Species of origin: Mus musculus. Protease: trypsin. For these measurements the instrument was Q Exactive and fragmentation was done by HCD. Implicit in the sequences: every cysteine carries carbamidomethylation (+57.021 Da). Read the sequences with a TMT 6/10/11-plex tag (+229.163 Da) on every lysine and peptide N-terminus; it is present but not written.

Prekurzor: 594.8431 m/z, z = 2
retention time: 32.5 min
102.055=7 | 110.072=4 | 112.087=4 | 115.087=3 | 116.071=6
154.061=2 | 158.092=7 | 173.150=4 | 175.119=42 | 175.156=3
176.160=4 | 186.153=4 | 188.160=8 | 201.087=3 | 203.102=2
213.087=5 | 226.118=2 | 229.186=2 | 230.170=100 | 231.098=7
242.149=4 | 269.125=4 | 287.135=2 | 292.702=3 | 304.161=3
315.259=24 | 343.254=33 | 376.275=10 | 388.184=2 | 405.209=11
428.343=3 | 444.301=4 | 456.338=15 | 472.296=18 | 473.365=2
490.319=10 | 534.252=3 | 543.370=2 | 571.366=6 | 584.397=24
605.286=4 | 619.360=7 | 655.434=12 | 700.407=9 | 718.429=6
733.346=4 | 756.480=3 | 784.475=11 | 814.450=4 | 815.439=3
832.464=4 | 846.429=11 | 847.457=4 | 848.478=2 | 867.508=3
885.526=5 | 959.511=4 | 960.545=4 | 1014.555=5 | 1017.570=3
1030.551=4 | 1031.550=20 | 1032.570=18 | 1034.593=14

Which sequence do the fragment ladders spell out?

Precursor m/z 594.8431 at 2+ works out to 1187.672 Da neutral mass.

The y-ion series, read from the C-terminus, with a start of 19.018 (water plus a proton):
y1 175.119: +156.101 = R
y2 304.161: +129.042 = E
y3 405.209: +101.048 = T
y4 534.252: +129.043 = E
y5 605.286: +71.034 = A
y6 733.346: +128.060 = Q
y7 846.429: +113.083 = L/I
MH+ minus the last y ion: 342.25 = L/I with the terminal +229.16

b ions in order from the N-terminus, measured from a proton (1.007):
b1 343.254: +342.247 = L/I with the terminal +229.16
b2 456.338: +113.084 = L/I
b3 584.397: +128.059 = Q
b4 655.434: +71.037 = A
b5 784.475: +129.041 = E
b6 885.526: +101.051 = T
(MH+ - H2O) less the final b ion: 285.14 = possibly E + R, or V + W

LLQAETER, calculated mass 1187.671 Da, is the peptide that was matched. The ladders do not distinguish L from I.

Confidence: 0.99
Fragment ions: 102.055 is imm E | 112.087 is imm R-NH3 | 158.092 is y1-NH3 | 175.119 is y1 | 230.170 is intact tag | 287.135 is y2-NH3 | 304.161 is y2 | 315.259 is a1 | 343.254 is b1 | 388.184 is y3-NH3 | 405.209 is y3 | 428.343 is a2 | 456.338 is b2 | 534.252 is y4 | 584.397 is b3 | 605.286 is y5 | 655.434 is b4 | 733.346 is y6 | 756.480 is a5 | 784.475 is b5 | 846.429 is y7 | 867.508 is b6-H2O | 885.526 is b6